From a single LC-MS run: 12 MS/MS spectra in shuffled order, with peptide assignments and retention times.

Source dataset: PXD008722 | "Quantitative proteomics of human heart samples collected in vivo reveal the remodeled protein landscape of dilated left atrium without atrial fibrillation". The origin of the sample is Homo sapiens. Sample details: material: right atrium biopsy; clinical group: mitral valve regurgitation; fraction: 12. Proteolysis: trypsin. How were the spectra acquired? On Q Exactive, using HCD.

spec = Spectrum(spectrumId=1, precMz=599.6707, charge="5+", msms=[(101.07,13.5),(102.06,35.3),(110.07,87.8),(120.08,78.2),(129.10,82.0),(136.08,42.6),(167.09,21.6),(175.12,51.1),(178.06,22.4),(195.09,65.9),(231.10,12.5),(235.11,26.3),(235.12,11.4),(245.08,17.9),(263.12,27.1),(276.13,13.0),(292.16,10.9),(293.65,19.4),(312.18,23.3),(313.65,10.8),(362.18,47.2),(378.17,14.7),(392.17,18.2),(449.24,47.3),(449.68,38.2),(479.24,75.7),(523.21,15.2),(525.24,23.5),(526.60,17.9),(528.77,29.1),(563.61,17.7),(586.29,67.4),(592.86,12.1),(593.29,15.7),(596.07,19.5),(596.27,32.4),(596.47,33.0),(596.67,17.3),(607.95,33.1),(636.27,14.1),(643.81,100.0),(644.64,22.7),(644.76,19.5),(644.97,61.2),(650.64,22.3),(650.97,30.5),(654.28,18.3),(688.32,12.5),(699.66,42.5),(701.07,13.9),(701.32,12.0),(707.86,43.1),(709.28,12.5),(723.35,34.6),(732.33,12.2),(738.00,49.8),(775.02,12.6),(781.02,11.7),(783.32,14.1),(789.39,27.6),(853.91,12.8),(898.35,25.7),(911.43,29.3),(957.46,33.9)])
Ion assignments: 175.12 y1 +R, 312.18 y2 +H, 449.24 y3 +H, 586.29 y4 +H, 293.65 y4^2+, 723.35 y5 +H, 362.18 y5^2+, 957.46 y7 +PH, 479.24 y7^2+, 528.77 y8^2+ +V, 593.29 y9^2+ +E, 643.81 y10^2+ +T, 707.86 y11^2+ +K, 789.39 y12^2+ +Y, 526.60 y12^3+, 853.91 y13^2+ +E, 911.43 y14^2+ +D, 607.95 y14^3+, 650.64 y15^3+ +Q, 699.66 y16^3+ +F, 738.00 y17^3+ +D, 781.02 y18^3+ +E, 195.09 b2 +GH, 525.24 b5 +KSD, 263.12 b5^2+, 654.28 b6 +E, 783.32 b7 +E, 392.17 b7^2+, 898.35 b8 +D, 449.68 b8^2+, 523.21 b9^2+ +F, 644.76 b11^2+ +QD, 709.28 b12^2+ +E, 636.27 b6-H2O, 167.09 a2, 596.07 prec-H2O^5+, 596.27 prec-NH3^5+, 231.10 internal TE, 235.12 internal PH, 245.08 internal DE, 276.13 internal FQ, 292.16 internal YK, 101.07 immonium Q, 102.06 immonium E, 110.07 immonium H, 120.08 immonium F, 136.08 immonium Y, 596.47 prec-NH3^5+ isotope, 596.67 prec-NH3^5+ 2nd isotope, 650.97 y15^3+ isotope
Likeliest peptide: GHKSDEEDFQDEYKTEVPHHHHHR - firm
Recorded at 13.3 min

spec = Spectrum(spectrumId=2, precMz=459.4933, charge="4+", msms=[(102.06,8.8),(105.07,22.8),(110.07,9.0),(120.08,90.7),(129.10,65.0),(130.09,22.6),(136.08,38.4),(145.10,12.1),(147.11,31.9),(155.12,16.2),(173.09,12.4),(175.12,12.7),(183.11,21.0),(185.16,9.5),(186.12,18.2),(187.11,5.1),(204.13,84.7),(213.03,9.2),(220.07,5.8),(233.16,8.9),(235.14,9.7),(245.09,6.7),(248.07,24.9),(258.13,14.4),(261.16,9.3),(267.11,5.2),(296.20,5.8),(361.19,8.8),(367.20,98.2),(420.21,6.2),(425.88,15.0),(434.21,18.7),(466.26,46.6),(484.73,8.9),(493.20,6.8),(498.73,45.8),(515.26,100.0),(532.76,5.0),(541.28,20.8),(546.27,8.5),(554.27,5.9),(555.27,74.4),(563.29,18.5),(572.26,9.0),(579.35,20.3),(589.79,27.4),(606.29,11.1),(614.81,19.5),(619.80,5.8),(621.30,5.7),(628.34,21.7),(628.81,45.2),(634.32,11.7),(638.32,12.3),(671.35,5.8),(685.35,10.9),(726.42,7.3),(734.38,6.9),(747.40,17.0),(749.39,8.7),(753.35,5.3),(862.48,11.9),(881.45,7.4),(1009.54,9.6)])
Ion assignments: 147.11 y1 +K, 204.13 y2 +G, 367.20 y3 +Y, 466.26 y4 +V, 579.35 y5 +L, 726.42 y6 +F, 248.07 b2 +SC[Carbamidomethyl], 434.21 b7^2+, 498.73 b8^2+ +E, 555.27 b9^2+ +L, 628.81 b10^2+ +F, 685.35 b11^2+ +L, 129.10 y1-H2O, 130.09 y1-NH3, 186.12 y2-H2O, 187.11 y2-NH3, 546.27 b9-H2O^2+, 619.80 b10-H2O^2+, 220.07 a2, 233.16 internal LF-CO, 261.16 internal LF, 267.11 internal EH, 493.20 internal PEHE, 606.29 internal PEHEL, 753.35 internal PEHELF, 102.06 immonium E, 110.07 immonium H, 120.08 immonium F, 136.08 immonium Y
Likeliest peptide: SC[Carbamidomethyl]KKPEHELFLVYGK - firm
Recorded at 27.0 min

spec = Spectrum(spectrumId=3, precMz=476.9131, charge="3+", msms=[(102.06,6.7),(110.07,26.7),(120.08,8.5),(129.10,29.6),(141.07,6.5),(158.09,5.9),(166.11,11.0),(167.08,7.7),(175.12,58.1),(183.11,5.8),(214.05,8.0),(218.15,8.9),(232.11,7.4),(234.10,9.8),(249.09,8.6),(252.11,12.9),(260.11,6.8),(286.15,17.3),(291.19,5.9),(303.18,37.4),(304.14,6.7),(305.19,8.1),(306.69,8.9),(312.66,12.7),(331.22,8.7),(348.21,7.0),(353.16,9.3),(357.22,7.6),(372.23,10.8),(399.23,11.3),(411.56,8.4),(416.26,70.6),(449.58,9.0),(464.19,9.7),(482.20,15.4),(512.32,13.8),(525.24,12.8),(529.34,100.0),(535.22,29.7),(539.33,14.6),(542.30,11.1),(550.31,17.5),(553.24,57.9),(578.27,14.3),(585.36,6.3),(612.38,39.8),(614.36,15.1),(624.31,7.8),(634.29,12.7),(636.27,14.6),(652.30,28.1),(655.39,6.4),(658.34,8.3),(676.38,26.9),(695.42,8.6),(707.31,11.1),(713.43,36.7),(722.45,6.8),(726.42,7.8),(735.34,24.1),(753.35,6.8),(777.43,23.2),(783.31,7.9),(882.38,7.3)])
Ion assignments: 175.12 y1 +R, 303.18 y2 +Q, 416.26 y3 +L, 529.34 y4 +L, 676.38 y5 +M[Oxidation], 777.43 y6 +T, 252.11 b3 +GGH, 353.16 b4 +T, 482.20 b5 +E, 553.24 b6 +A, 652.30 b7 +V, 753.35 b8 +T, 158.09 y1-NH3, 286.15 y2-NH3, 399.23 y3-NH3, 512.32 y4-NH3, 612.38 y5-CH4SO, 713.43 y6-CH4SO, 234.10 b3-H2O, 464.19 b5-H2O, 535.22 b6-H2O, 634.29 b7-H2O, 735.34 b8-H2O, 882.38 b9-H2O, 525.24 a6, 624.31 a7, 249.09 internal TM[Oxidation], 102.06 immonium E, 110.07 immonium H
Likeliest peptide: GGHTEAVTM[Oxidation]LLQR - firm
Recorded at 31.0 min

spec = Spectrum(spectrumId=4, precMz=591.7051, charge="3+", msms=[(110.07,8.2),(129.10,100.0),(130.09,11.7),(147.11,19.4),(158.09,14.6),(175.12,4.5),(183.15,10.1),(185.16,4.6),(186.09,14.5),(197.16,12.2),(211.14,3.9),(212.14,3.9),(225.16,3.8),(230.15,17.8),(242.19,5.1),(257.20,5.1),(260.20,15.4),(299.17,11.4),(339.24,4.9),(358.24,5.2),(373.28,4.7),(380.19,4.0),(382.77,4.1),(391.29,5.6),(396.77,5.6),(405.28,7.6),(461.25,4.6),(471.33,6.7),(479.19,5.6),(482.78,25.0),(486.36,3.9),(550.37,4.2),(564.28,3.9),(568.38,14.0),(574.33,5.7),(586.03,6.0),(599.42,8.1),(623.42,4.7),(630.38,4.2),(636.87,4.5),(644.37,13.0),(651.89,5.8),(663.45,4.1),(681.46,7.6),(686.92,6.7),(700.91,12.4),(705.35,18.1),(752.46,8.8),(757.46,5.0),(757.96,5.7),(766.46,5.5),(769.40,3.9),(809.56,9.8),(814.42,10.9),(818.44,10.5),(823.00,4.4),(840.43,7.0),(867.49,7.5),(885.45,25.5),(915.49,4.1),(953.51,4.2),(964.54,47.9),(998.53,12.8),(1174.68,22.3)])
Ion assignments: 147.11 y1 +K, 260.20 y2 +L, 373.28 y3 +I, 486.36 y4 +L, 623.42 y5 +H, 752.46 y6 +E, 867.49 y7 +D, 964.54 y8 +P, 482.78 y8^2+, 1174.68 y10 +PI, 651.89 y11^2+ +K, 766.46 y13^2+ +TK, 823.00 y14^2+ +I, 242.19 b2 +KI, 471.33 b4 +TK, 599.42 b5 +K, 809.56 b7 +PI, 405.28 b7^2+, 644.37 b11^2+, 700.91 b12^2+ +L, 757.46 b13^2+ +I, 129.10 y1-H2O, 130.09 y1-NH3, 225.16 b2-NH3, 396.77 b7-NH3^2+, 586.03 prec-NH3^3+, 183.15 internal PI-CO, 211.14 internal PI, 212.14 internal TK-H2O, 230.15 internal TK, 257.20 internal KK, 339.24 internal KPI, 358.24 internal TKK, 380.19 internal EHL, 479.19 internal PDEH, 705.35 internal PDEHLI, 110.07 immonium H, 757.96 b13^2+ isotope
Likeliest peptide: KITKKPIPDEHLILK - firm
Recorded at 22.2 min

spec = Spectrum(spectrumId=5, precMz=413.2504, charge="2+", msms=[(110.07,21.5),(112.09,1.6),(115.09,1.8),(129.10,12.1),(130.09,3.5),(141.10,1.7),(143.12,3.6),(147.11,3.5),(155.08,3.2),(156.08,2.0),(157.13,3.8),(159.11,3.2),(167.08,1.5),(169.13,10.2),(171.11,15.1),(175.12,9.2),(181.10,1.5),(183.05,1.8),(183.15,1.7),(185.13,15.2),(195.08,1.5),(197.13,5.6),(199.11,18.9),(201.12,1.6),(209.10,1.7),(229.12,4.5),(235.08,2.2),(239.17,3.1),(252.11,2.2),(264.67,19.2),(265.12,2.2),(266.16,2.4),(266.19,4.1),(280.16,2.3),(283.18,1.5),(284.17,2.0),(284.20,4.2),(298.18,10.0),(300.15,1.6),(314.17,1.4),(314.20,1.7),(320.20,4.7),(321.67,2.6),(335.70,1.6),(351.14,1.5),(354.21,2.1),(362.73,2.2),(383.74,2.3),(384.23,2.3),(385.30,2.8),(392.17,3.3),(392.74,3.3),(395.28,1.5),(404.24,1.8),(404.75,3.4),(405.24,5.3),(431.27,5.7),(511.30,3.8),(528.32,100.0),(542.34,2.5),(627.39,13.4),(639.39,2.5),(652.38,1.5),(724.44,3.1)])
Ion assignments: 175.12 y1 +R, 431.27 y4 +GKA, 528.32 y5 +P, 264.67 y5^2+, 627.39 y6 +V, 314.20 y6^2+, 724.44 y7 +P, 362.73 y7^2+, 199.11 b2 +TP, 298.18 b3 +V, 511.30 y5-NH3, 354.21 y7-NH3^2+, 181.10 b2-H2O, 280.16 b3-H2O, 171.11 a2, 404.24 prec-H2O^2+, 155.08 internal PG, 169.13 internal PV-CO, 197.13 internal PV, 283.18 internal PGK, 112.09 immonium R-NH3
Likeliest peptide: TPVPGKAR - firm
Recorded at 6.6 min

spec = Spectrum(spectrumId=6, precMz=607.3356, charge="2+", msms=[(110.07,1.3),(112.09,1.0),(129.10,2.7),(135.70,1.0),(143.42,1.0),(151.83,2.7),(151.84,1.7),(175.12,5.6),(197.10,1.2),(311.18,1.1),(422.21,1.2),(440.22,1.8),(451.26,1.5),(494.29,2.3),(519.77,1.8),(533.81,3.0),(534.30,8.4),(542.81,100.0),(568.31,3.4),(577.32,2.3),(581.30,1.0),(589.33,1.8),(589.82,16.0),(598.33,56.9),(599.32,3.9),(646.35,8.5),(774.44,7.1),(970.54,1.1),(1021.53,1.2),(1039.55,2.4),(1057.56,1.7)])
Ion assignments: 175.12 y1 +R, 646.35 y6, 774.44 y7 +K, 494.29 y9^2+ +GR, 542.81 y10^2+ +P, 440.22 b4, 568.31 b5 +K, 1039.55 b10, 970.54 y9-NH3, 533.81 y10-H2O^2+, 534.30 y10-NH3^2+, 422.21 b4-H2O, 1021.53 b10-H2O, 598.33 prec-H2O^2+, 311.18 internal PGR, 112.09 immonium R-NH3
Likeliest peptide: EPGRKPLSSSR - firm
Recorded at 6.1 min

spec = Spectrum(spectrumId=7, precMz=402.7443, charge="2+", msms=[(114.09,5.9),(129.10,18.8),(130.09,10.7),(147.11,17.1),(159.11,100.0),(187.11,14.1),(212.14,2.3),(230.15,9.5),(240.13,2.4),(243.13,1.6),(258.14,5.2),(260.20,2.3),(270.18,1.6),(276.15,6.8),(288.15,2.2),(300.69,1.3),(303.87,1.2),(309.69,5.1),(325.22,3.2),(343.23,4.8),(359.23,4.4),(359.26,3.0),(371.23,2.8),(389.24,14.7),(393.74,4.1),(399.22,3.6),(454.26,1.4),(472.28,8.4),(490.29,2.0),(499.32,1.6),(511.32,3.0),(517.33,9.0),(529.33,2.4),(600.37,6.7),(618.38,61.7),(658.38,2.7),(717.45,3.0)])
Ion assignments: 147.11 y1 +K, 276.15 y2 +E, 389.24 y3 +L, 517.33 y4 +K, 618.38 y5 +T, 309.69 y5^2+, 717.45 y6 +V, 359.23 y6^2+, 187.11 b2 +SV, 288.15 b3 +T, 529.33 b5 +KL, 658.38 b6 +E, 129.10 y1-H2O, 130.09 y1-NH3, 258.14 y2-H2O, 371.23 y3-H2O, 499.32 y4-H2O, 600.37 y5-H2O, 300.69 y5-H2O^2+, 399.22 b4-NH3, 511.32 b5-H2O, 159.11 a2, 393.74 prec-H2O^2+, 212.14 internal TK-H2O, 230.15 internal TK, 243.13 internal LE, 325.22 internal TKL-H2O, 343.23 internal TKL, 472.28 internal TKLE
Likeliest peptide: SVTKLEK - firm
Recorded at 7.5 min

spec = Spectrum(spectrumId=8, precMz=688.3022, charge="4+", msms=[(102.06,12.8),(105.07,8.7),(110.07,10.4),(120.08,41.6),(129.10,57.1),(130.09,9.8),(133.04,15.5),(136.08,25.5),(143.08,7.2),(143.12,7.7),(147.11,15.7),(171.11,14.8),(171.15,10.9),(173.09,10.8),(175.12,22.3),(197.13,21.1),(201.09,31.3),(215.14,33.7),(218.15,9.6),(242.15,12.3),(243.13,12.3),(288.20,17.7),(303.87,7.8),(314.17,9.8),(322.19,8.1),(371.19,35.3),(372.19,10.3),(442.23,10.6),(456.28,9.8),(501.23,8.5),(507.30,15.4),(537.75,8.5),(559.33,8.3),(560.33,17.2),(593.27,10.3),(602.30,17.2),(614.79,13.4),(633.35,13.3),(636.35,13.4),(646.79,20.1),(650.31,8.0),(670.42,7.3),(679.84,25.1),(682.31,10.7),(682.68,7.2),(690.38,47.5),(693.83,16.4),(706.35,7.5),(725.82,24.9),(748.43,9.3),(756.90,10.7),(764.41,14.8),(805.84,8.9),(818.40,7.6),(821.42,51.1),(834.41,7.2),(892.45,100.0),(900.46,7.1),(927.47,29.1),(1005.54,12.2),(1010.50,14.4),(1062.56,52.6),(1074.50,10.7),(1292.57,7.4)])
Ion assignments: 175.12 y1 +R, 322.19 y2 +F, 507.30 y4 +GK, 636.35 y5 +E, 764.41 y6 +Q, 927.47 y7 +Y, 1074.50 y8 +M[Oxidation], 537.75 y8^2+, 1292.57 y10 +SM, 646.79 y10^2+, 682.31 y11^2+ +A, 725.82 y12^2+ +S, 805.84 y13^2+ +C[Carbamidomethyl], 243.13 b2 +EL, 1010.50 y8-CH4SO, 614.79 y10-CH4SO^2+, 650.31 y11-CH4SO^2+, 693.83 y12-CH4SO^2+, 372.19 b3-H2O, 102.06 a1, 215.14 a2, 120.08 immonium F, 133.04 immonium C(cam), 136.08 immonium Y
Likeliest peptide: ELFYKADGESC[Carbamidomethyl]SASMM[Oxidation]YQEGKFR - firm
Recorded at 37.6 min

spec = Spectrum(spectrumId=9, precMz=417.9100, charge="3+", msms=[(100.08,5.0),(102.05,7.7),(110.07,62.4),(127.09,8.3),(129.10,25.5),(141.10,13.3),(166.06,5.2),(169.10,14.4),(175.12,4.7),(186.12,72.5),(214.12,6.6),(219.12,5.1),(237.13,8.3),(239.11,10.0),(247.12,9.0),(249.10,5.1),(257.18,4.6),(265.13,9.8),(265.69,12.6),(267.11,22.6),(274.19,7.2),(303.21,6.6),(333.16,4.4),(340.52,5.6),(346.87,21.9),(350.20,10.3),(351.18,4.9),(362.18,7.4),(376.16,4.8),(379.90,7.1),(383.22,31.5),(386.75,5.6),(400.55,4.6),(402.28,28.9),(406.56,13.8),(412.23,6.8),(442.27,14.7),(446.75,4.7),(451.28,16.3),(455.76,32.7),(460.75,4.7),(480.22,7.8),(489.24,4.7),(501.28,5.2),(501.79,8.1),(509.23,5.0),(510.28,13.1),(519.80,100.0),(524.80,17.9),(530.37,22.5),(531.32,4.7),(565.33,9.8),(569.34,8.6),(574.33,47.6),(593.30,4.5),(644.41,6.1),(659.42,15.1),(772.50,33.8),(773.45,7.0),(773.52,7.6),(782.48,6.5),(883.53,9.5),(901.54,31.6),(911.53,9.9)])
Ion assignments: 303.21 y2 +RK, 402.28 y3 +V, 530.37 y4 +K, 265.69 y4^2+, 659.42 y5 +E, 772.50 y6 +L, 386.75 y6^2+, 901.54 y7 +E, 451.28 y7^2+, 519.80 y8^2+ +H, 346.87 y8^3+, 569.34 y9^2+ +V, 379.90 y9^3+, 214.12 b2 +NV, 351.18 b3 +H, 480.22 b4 +E, 593.30 b5 +L, 129.10 y1-H2O, 257.18 y4-NH3^2+, 883.53 y7-H2O, 442.27 y7-H2O^2+, 333.16 b3-H2O, 186.12 a2, 412.23 prec-NH3^3+, 237.13 internal VH, 239.11 internal HE-CO, 249.10 internal HE-H2O, 267.11 internal HE, 509.23 internal HELE, 102.05 immonium E, 110.07 immonium H
Likeliest peptide: NVHELEKVRK - firm
Recorded at 8.6 min

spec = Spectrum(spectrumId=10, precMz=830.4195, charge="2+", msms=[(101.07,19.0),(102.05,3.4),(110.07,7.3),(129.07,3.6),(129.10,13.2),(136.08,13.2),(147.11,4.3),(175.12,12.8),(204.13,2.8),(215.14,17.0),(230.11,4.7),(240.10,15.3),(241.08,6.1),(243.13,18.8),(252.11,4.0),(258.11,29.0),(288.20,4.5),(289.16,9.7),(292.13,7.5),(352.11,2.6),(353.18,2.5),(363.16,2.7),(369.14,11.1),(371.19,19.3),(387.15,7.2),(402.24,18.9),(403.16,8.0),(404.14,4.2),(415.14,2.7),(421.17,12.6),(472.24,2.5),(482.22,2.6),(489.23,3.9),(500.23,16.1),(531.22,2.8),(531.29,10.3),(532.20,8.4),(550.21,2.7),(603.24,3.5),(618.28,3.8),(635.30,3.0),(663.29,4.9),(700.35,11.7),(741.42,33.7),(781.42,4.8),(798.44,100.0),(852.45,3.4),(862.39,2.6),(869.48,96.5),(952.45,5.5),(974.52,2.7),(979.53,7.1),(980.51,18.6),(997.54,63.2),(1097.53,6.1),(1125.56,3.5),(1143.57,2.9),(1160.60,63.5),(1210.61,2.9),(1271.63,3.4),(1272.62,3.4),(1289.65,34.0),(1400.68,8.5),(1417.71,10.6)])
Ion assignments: 175.12 y1 +R, 289.16 y2 +N, 402.24 y3 +L, 531.29 y4 +E, 741.42 y6 +PL, 798.44 y7 +G, 869.48 y8 +A, 997.54 y9 +Q, 1160.60 y10 +Y, 1289.65 y11 +E, 1417.71 y12 +Q, 243.13 b2 +IE, 371.19 b3 +Q, 500.23 b4 +E, 663.29 b5 +Y, 862.39 b7 +QA, 781.42 y7-NH3, 852.45 y8-NH3, 979.53 y9-H2O, 980.51 y9-NH3, 1143.57 y10-NH3, 1271.63 y11-H2O, 1272.62 y11-NH3, 1400.68 y12-NH3, 700.35 y12-H2O^2+, 353.18 b3-H2O, 482.22 b4-H2O, 215.14 a2, 472.24 a4, 635.30 a5, 129.07 internal AG, 230.11 internal EQ-CO, 240.10 internal EQ-H2O, 258.11 internal EQ, 292.13 internal YQ, 363.16 internal YQA, 369.14 internal EQE-H2O, 387.15 internal EQE, 403.16 internal QEY-H2O, 421.17 internal QEY, 550.21 internal EQEY, 101.07 immonium Q, 102.05 immonium E, 136.08 immonium Y
Likeliest peptide: IEQEYQAGPLELNR - firm
Recorded at 39.5 min

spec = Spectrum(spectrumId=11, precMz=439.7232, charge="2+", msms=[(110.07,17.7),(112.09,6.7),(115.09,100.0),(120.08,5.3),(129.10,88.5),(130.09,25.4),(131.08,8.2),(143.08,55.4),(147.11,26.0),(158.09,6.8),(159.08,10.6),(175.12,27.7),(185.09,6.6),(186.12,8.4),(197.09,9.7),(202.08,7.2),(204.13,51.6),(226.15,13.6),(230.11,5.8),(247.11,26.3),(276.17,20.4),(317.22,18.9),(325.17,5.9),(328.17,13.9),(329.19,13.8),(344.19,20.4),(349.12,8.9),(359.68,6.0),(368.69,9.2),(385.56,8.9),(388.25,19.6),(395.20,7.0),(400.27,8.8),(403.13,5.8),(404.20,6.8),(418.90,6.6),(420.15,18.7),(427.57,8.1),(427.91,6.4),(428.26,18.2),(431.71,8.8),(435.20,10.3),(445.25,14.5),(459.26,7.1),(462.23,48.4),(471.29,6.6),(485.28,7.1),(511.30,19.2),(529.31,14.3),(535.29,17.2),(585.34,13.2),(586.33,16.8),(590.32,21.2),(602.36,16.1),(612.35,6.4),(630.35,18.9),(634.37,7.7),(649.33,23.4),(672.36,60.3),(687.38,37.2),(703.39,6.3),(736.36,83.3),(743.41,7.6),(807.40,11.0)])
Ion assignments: 147.11 y1 +K, 204.13 y2 +G, 317.22 y3 +L, 388.25 y4 +A, 535.29 y5 +M[Oxidation], 649.33 y6 +N, 325.17 y6^2+, 736.36 y7 +S, 368.69 y7^2+, 807.40 y8 +A, 404.20 y8^2+, 143.08 b2 +AA, 230.11 b3 +S, 129.10 y1-H2O, 130.09 y1-NH3, 186.12 y2-H2O, 471.29 y5-CH4SO, 585.34 y6-CH4SO, 672.36 y7-CH4SO, 359.68 y7-H2O^2+, 743.41 y8-CH4SO, 395.20 y8-H2O^2+, 115.09 a2, 349.12 internal SNM[Oxidation], 420.15 internal ASNM[Oxidation]
Likeliest peptide: AASNM[Oxidation]ALGK - firm
Recorded at 7.3 min

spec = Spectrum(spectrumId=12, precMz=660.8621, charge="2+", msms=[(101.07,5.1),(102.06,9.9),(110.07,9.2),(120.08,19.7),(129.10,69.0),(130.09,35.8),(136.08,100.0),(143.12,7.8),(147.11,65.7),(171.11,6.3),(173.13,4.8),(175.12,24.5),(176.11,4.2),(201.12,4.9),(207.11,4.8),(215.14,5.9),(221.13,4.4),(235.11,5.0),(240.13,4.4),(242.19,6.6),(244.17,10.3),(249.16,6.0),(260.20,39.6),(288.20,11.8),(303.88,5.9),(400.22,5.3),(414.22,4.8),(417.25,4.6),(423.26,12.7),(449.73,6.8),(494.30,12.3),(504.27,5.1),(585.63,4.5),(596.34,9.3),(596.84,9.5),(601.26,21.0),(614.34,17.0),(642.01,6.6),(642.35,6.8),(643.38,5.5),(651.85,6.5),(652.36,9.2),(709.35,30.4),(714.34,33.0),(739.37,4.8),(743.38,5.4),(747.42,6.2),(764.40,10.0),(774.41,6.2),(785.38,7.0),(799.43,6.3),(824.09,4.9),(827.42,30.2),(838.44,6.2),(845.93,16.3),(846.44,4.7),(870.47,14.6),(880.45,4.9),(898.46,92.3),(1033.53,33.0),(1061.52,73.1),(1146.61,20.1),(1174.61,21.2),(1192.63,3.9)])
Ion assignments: 147.11 y1 +K, 260.20 y2 +L, 423.26 y3 +Y, 494.30 y4 +A, 596.34 y10^2+, 601.26 b5, 714.34 b6 +L, 827.42 b7 +I, 414.22 b7^2+, 898.46 b8 +A, 449.73 b8^2+, 1061.52 b9 +Y, 1174.61 b10 +L, 129.10 y1-H2O, 130.09 y1-NH3, 242.19 y2-H2O, 880.45 b8-H2O, 102.06 a1, 799.43 a7, 870.47 a8, 1033.53 a9, 1146.61 a10, 651.85 prec-H2O^2+, 207.11 internal AY-CO, 235.11 internal AY, 136.08 immonium Y, 596.84 y10^2+ isotope, 652.36 prec-H2O^2+ isotope
Likeliest peptide: EERADLIAYLK - firm
Recorded at 43.8 min